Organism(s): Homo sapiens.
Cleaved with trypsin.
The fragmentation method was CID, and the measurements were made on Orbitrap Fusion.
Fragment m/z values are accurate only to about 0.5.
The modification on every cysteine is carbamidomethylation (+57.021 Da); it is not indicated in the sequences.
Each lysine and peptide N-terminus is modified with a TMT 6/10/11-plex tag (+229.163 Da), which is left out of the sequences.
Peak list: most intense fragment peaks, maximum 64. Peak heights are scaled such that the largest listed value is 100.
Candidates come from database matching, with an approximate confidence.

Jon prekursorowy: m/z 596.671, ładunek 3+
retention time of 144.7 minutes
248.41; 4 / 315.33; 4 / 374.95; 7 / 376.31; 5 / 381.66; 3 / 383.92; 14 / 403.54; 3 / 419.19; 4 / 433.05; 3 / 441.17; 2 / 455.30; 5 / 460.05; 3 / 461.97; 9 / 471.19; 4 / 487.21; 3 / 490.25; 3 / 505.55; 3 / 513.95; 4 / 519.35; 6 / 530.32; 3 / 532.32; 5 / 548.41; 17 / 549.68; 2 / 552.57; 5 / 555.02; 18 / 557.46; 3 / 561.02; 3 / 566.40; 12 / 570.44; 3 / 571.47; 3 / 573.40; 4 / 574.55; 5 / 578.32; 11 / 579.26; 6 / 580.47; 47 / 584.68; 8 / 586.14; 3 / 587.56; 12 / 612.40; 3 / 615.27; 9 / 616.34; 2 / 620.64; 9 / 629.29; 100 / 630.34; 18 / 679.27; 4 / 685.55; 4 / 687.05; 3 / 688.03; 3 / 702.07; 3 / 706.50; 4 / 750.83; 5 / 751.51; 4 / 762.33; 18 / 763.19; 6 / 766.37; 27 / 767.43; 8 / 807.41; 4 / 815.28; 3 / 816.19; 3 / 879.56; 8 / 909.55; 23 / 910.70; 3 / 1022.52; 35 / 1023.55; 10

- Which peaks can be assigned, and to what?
  y3 419.19; y4 532.32; y5 629.29; y6 766.37; y6^2 383.92; y7 879.56; y9^2 587.56; b2 487.21; b3 615.27; b4 762.33; b5 909.55; b6 1022.52; b7^2 580.47; b10^2 750.83; b11^2 807.41; b3 13C 616.34; y5 13C 630.34; b4 13C 763.19; y6 13C 767.43; b5 13C 910.70; b6 13C 1023.55

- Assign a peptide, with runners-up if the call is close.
  WAQFFIHPLMIR
Posterior probability: 99%

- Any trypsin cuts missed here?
  No missed cleavages.